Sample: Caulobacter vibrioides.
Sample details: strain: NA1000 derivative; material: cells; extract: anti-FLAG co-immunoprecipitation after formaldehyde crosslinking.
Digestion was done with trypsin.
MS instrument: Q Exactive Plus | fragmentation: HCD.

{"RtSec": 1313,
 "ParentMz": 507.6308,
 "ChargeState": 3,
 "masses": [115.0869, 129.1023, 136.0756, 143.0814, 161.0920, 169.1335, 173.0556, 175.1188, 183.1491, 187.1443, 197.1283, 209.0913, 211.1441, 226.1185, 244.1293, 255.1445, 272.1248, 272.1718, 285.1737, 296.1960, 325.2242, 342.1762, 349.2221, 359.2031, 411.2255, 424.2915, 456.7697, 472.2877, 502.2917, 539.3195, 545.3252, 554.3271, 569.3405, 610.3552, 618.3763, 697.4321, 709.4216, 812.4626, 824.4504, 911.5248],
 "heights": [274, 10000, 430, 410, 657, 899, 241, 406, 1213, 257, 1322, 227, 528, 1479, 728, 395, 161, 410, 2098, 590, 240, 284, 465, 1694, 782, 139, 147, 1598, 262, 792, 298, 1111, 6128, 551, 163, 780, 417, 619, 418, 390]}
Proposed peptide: DGLKPVVDKPISPR
ID confidence: 99%
Mods: none | Elemental formula: C68H117N19O20 | Theoretical neutral mass: 1519.8722 Da | Mass error: -1.1 ppm | Bonds covered: 11 of 13 | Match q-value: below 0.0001 | Protein: Two-component receiver domain protein (CCNA_02659, A0A0H3C9M1) | Protein positions: 95-108 | Neutral mass: 1519.871 Da | Stretches of unproven order: D1-G2, P5-V6
Marked peaks:
169.1335: internal PV-CO
173.0556: b2
175.1188: y1
183.1491: internal PI-CO
197.1283: internal PV
211.1441: internal PI
244.1293: internal DK
255.1445: y2-NH3
272.1718: y2
285.1737: y5++
296.1960: internal PVV
325.2242: internal KPV
342.1762: y3-NH3
349.2221: y6++
359.2031: y3
411.2255: internal PVVD
424.2915: internal KPVV
472.2877: y4
539.3195: internal PVVDK
545.3252: y10-H2O++
554.3271: y10++
569.3405: y5
610.3552: b6
618.3763: y11++
697.4321: y6
709.4216: b7
812.4626: y7
824.4504: b8
911.5248: y8